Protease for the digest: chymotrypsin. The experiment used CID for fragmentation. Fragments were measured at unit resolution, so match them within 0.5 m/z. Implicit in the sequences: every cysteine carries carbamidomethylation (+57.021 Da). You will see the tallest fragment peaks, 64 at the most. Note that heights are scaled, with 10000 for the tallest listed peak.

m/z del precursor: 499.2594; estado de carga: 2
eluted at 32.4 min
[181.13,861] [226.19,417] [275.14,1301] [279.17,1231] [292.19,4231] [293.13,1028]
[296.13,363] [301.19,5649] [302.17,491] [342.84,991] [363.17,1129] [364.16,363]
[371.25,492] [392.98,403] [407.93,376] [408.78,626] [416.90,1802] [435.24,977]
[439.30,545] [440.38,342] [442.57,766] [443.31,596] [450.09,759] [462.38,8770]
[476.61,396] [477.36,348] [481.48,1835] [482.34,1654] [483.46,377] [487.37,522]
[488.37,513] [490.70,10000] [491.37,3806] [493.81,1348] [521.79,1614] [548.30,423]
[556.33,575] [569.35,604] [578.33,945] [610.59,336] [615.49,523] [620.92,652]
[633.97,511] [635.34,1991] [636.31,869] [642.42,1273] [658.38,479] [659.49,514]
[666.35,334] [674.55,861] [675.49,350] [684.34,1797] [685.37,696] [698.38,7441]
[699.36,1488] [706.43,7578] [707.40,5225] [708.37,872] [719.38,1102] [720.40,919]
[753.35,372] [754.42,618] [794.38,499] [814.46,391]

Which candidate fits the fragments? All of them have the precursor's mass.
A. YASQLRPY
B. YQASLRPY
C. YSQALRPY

B, sequence YQASLRPY. Number of matched b and y ions: 7 for A, 11 for B and 7 for C.

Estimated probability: 99%
Annotation: 275.14 = b2-17, 279.17 = y2, 292.19 = b2, 363.17 = b3, 364.16 = b3 isotope, 435.24 = y3, 490.70 = precursor-18^2, 548.30 = y4, 635.34 = y5, 636.31 = y5 isotope, 706.43 = y6, 719.38 = b6